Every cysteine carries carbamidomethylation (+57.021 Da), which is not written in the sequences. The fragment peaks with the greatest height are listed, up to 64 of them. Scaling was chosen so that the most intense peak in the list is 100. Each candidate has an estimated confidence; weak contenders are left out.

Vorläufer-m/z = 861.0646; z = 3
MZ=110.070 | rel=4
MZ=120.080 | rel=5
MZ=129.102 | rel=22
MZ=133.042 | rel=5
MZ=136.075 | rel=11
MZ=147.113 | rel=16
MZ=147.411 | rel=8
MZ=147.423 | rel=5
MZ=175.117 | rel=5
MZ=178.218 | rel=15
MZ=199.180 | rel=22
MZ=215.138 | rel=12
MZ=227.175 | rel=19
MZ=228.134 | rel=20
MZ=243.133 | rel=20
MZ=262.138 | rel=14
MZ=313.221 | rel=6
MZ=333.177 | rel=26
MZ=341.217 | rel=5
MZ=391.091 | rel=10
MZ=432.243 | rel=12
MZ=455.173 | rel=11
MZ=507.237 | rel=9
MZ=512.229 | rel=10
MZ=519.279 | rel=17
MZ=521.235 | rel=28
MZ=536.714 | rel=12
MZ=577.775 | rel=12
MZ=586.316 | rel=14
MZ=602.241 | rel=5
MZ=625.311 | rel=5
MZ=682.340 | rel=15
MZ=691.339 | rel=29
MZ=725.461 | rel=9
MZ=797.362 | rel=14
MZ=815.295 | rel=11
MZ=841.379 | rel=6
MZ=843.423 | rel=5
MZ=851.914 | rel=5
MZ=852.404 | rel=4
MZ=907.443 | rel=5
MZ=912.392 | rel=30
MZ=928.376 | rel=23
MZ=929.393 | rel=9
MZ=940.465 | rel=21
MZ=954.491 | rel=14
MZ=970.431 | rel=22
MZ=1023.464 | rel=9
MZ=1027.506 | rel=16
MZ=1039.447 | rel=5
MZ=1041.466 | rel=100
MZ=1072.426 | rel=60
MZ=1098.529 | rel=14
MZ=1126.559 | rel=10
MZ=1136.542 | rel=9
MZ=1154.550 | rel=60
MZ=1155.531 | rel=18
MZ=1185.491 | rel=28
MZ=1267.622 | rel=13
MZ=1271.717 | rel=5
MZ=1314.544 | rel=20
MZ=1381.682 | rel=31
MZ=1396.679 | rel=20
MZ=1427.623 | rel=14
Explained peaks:
  1041.466 b9
  1154.550 b10
  1072.426 y9
  912.392 y8
  1185.491 y10
  521.235 b9++
  333.177 y3
  129.102 y1-H2O
  199.180 a2
  970.431 b8
  1396.679 b12
  1314.544 y11
  243.133 int(LE)
  227.175 b2
  519.279 y5
  147.113 y1
  682.340 y6
  1427.623 y12
  262.138 y2
  797.362 y7
  1267.622 b11
  432.243 y4
  215.138 int(LT)
  577.775 b10++
  536.714 y9++
  136.075 imm Y
  1126.559 a10
  512.229 b9-H2O++
  391.091 int(CDD)
  1136.542 b10-H2O
  1023.464 b9-H2O
  841.379 b7
  625.311 b5
  133.042 imm C(cam)
  110.070 imm H
Peptide: LLTCHSEEAILELCDDYSVADK
P(correct): 0.99
Formula: C109H173N27O41S2 | Theoretical neutral mass: 2580.1724 Da | Precursor mass error: -0.2 ppm | Explained intensity: 68% | Backbone bonds with an ion: 17 of 21 | Neutral mass: 2580.172 Da

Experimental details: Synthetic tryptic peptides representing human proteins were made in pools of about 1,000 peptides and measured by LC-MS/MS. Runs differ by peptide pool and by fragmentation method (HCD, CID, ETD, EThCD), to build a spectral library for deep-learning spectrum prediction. Sample details: run type: standard; material: synthetic tryptic peptide pool. Setup: Orbitrap Fusion ETD, HCD. No biological sample was used; the peptides were synthesised.